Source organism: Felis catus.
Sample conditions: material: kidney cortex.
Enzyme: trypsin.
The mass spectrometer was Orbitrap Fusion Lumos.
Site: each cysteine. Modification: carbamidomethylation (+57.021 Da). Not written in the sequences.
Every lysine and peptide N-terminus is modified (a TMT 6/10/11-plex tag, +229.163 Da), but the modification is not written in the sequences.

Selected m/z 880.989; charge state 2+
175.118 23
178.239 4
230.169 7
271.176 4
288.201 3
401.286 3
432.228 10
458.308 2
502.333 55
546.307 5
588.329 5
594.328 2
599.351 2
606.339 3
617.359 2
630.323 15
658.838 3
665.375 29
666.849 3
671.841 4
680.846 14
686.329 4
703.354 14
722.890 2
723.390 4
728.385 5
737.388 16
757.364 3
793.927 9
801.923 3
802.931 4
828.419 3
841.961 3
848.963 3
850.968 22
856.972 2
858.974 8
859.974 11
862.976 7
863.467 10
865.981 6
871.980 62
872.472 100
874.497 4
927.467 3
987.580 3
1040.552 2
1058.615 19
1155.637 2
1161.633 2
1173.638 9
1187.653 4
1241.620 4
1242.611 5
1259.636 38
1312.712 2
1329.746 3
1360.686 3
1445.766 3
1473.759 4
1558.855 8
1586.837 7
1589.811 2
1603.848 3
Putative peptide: SDRDALGISDTLIR
ID confidence: 99%
Also possible: n/a
Matched intensity: 79% | Source protein: Cystathionine gamma-lyase (CTH, A0ABI7Y2U1) | Position in protein: 362-375 | Precursor neutral mass: 1759.963 Da | Stretches of unproven order: G7-S9
Fragment annotation:
- prec-NH3++, 872.472
- prec-H2O++, 871.980
- y4+, 502.333
- b10+, 1259.636
- y12++, 665.375
- y1+, 175.118
- y10+, 1058.615
- b12++, 737.388
- b10++, 630.323
- b11++, 680.846
- b4+, 703.354
- b2+, 432.228
- y11+, 1173.638
- b13++, 793.927
- whole tag, 230.169
- b12-H2O++, 728.385
- b10-NH3+, 1242.611
- b3+, 588.329
- b12+, 1473.759
- y2-NH3+, 271.176
- b11-H2O++, 671.841
- b4-NH3+, 686.329
- y8+, 874.497
- b10-H2O+, 1241.620
- b7-NH3+, 927.467
- b5-NH3+, 757.364
- a12+, 1445.766
- y2+, 288.201
- y3+, 401.286
- y12+, 1329.746
- b11+, 1360.686
- y9+, 987.580
- y5+, 617.359
- y13++, 722.890
- b8-NH3+, 1040.552
- y5-H2O+, 599.351
- y11-H2O+, 1155.637
- y12-NH3+, 1312.712